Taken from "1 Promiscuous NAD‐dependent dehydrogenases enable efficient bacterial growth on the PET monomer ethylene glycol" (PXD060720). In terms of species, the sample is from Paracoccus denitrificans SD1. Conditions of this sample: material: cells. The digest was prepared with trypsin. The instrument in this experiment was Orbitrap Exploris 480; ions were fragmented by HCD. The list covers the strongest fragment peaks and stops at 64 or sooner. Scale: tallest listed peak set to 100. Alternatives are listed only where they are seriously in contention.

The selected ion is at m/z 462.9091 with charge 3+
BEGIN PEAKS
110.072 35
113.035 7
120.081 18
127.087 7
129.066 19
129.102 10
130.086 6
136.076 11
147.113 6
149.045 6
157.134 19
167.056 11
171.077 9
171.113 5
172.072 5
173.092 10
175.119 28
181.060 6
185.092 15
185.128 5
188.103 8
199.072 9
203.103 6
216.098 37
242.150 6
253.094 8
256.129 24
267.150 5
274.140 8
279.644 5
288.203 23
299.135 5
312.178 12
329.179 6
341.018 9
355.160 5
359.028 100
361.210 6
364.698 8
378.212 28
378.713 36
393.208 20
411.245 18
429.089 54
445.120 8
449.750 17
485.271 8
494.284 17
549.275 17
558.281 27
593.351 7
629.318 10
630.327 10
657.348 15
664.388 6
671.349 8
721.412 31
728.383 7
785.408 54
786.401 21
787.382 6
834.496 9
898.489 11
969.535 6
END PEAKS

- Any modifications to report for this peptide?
  Yes, the peptide has oxidation on M10.

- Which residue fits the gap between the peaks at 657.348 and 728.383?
  Here the gap is 71.035, a match for alanine (A) with its residue mass of 71.037.

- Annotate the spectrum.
  175.12 → y1 +R
312.18 → y2 +H
411.25 → y3 +V
558.28 → y4 +M[Oxidation]
279.64 → y4 2+
657.35 → y5 +V
329.18 → y5 2+
728.38 → y6 +A
364.70 → y6 2+
785.41 → y7 +G
393.21 → y7 2+
898.49 → y8 +I
449.75 → y8 2+
969.54 → y9 +A
485.27 → y9 2+
216.10 → b2 +TN
494.28 → y4-CH4SO
593.35 → y5-CH4SO
664.39 → y6-CH4SO
721.41 → y7-CH4SO
361.21 → y7-CH4SO 2+
834.50 → y8-CH4SO
199.07 → b2-NH3
299.14 → b3-H2O
188.10 → a2
242.15 → internal AIG
256.13 → internal TTA-H2O
274.14 → internal TTA
110.07 → imm. H

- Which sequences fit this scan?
  TNTTAIGAVM[Oxidation]VHR (very high)

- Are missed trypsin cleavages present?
  No.

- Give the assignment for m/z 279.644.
  The peak at m/z 279.644 belongs to y4 2+, i.e. the last 4 residues (MVHR), charge 2+.

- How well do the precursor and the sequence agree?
  The mass error is -2.2 ppm, as the calculated m/z is 462.9101.

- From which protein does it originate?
  Malate dehydrogenase (Oxaloacetate-decarboxylating) (NADP(+))., Phosphate acetyltransferase (Pden_2224, A1B472), residues 537 to 549.